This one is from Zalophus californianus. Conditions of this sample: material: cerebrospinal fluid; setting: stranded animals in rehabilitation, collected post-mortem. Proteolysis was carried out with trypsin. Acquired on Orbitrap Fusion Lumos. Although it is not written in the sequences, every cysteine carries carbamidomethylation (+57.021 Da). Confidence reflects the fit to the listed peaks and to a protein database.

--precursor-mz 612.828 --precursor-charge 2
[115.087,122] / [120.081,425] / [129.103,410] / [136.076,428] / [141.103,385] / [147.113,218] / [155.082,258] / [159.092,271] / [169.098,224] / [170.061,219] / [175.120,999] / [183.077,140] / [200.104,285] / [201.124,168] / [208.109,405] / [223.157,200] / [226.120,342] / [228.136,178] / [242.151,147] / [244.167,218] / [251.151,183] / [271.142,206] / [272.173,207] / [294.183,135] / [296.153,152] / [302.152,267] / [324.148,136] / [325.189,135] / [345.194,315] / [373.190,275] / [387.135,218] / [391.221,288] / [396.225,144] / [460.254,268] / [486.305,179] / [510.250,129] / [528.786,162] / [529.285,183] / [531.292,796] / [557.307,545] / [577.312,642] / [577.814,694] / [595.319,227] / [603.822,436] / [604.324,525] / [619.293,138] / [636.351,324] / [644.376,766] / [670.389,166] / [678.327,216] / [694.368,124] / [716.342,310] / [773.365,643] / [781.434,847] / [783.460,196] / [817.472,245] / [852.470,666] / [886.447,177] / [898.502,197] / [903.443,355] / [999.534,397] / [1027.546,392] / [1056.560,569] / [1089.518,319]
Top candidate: APGFAHLAGLDR - 99%
Modified residues: none | Formula: C55H85N17O15 | Theoretical neutral mass: 1223.6411 Da | Protein: NADH dehydrogenase [ubiquinone] iron-sulfur protein 2, mitochondrial (NDUFS2, A0A6J2ECS5) | Position in protein: 424-435 | Measured neutral mass: 1223.641 Da | Stretches of unproven order: G9-D11
Assignments:
[115.087,122] none / [120.081,425] imm F / [129.103,410] none / [136.076,428] none / [141.103,385] a2 / [147.113,218] none / [155.082,258] internal PG / [159.092,271] none / [169.098,224] b2 / [170.061,219] none / [175.120,999] y1 / [183.077,140] none / [200.104,285] none / [201.124,168] none / [208.109,405] b3-H2O / [223.157,200] internal HL-CO / [226.120,342] b3 / [228.136,178] none / [242.151,147] internal LAG / [244.167,218] none / [251.151,183] internal HL / [271.142,206] none / [272.173,207] none / [294.183,135] none / [296.153,152] none / [302.152,267] internal PGF / [324.148,136] none / [325.189,135] none / [345.194,315] a4 / [373.190,275] b4 / [387.135,218] none / [391.221,288] y7 2+ / [396.225,144] none / [460.254,268] y4 / [486.305,179] none / [510.250,129] internal PGFAH / [528.786,162] y10 2+ / [529.285,183] y10 2+ isotope / [531.292,796] y5 / [557.307,545] none / [577.312,642] y11 2+ / [577.814,694] y11 2+ isotope / [595.319,227] none / [603.822,436] parent-H2O 2+ / [604.324,525] parent-H2O 2+ isotope / [619.293,138] none / [636.351,324] none / [644.376,766] y6 / [670.389,166] none / [678.327,216] none / [694.368,124] b7 / [716.342,310] none / [773.365,643] none / [781.434,847] y7 / [783.460,196] none / [817.472,245] none / [852.470,666] y8 / [886.447,177] none / [898.502,197] none / [903.443,355] none / [999.534,397] y9 / [1027.546,392] none / [1056.560,569] y10 / [1089.518,319] none